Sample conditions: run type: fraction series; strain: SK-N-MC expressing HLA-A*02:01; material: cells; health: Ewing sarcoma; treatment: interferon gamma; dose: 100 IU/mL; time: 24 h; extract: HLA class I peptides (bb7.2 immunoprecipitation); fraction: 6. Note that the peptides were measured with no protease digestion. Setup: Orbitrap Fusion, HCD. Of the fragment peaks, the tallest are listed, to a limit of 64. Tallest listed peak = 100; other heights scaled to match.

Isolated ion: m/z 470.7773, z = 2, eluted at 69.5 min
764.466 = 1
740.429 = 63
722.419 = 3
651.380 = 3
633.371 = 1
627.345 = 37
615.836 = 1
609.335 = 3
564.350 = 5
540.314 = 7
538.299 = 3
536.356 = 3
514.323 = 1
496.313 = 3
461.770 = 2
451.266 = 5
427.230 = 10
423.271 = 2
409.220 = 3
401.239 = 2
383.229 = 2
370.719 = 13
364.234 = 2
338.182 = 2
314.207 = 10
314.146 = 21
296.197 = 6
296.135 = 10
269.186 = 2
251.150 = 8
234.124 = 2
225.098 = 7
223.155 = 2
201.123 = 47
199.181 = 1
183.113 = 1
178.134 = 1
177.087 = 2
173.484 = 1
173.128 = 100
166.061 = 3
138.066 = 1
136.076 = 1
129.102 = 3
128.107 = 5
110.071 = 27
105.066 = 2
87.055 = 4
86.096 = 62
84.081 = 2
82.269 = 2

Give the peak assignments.
- 86.096: imm(L/I)
- 110.071: imm(H)
- 173.128: a2
- 177.087: y2
- 183.113: b2-H2O
- 201.123: b2
- 223.155: internal-LH-CO
- 251.150: internal-LH
- 296.197: b3-H2O
- 314.207: b3
- 338.182: internal-SLH
- 364.234: internal-LHL
- 370.719: y7(2+)
- 383.229: b4-H2O
- 401.239: b4
- 409.220: y4-H2O
- 427.230: y4
- 451.266: internal-LSLH
- 461.770: precursor-H2O(2+)
- 496.313: b5-H2O
- 514.323: b5
- 540.314: y5
- 609.335: y6-H2O
- 627.345: y6
- 633.371: b6-H2O
- 651.380: b6
- 722.419: y7-H2O
- 740.429: y7
- 764.466: b7

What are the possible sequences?
SLLSLHLGT (confidence 0.99)

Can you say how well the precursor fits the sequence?
The theoretical value, m/z 470.7767, yields a relative error of +1.2 ppm.

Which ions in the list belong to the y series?
y2, y4, y5, y6 and y7.

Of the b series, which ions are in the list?
b2, b3, b4, b5, b6 and b7.

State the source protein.
C-C motif chemokine 26 (CCL26, Q9Y258), residues 14 to 22.